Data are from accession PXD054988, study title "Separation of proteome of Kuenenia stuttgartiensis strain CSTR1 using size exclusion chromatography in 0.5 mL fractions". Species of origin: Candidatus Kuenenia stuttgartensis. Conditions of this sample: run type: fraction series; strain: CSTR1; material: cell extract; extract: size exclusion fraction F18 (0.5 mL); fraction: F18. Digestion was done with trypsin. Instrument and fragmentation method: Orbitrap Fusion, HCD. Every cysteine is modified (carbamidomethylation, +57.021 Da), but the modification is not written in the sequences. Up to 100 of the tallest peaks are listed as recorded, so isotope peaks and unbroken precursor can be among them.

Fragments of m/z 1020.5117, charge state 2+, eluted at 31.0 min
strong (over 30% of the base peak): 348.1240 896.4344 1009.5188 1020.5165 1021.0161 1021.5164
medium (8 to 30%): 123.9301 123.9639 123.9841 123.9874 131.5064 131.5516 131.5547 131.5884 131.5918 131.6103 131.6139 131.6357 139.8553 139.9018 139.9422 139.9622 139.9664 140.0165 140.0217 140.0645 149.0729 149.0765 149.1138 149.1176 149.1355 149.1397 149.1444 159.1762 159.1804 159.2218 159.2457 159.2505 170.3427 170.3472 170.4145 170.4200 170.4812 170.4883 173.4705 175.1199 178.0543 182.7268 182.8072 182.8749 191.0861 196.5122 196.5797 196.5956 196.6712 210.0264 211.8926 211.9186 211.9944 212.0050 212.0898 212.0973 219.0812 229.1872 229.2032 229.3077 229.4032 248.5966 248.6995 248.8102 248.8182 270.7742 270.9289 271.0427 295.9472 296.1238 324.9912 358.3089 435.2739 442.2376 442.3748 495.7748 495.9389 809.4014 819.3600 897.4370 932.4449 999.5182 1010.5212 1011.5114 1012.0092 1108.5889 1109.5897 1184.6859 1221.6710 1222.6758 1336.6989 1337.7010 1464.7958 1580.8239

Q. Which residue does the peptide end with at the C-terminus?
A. Residue: arginine (R).

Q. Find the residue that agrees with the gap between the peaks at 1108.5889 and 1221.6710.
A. Observed difference: 113.0821. Matching residue: leucine or isoleucine (L/I). Residue mass: 113.0841.

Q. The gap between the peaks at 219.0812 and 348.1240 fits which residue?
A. The spacing comes out at 129.0428. That corresponds to glutamate (E), residue mass 129.0426.

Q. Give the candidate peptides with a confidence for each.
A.
1. SMELDKDLVLSCVDFIR | 0.99

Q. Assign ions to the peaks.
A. 175.1199 y1, 191.0861 a2, 219.0812 b2, 348.1240 b3, 435.2739 y3, 809.4014 y6, 819.3600 b7, 896.4344 y7, 897.4370 y7 iso1, 932.4449 b8, 1009.5188 y8, 1010.5212 y8 iso1, 1011.5114 p-H2O++, 1012.0092 p-H2O++ iso1, 1020.5165 p++, 1021.0161 p++ iso1, 1021.5164 p++ iso2, 1108.5889 y9, 1109.5897 y9 iso1, 1221.6710 y10, 1222.6758 y10 iso1, 1336.6989 y11, 1337.7010 y11 iso1, 1464.7958 y12

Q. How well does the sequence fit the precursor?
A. Theory gives m/z 1020.5107; the error is then +1.0 ppm.

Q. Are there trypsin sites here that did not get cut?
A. Yes, 1: after K6.

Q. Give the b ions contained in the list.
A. b2, b3, b7 and b8.

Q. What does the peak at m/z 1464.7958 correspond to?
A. It is y12 at m/z 1464.7958: the last 12 residues (KDLVLSCVDFIR), charge 1+.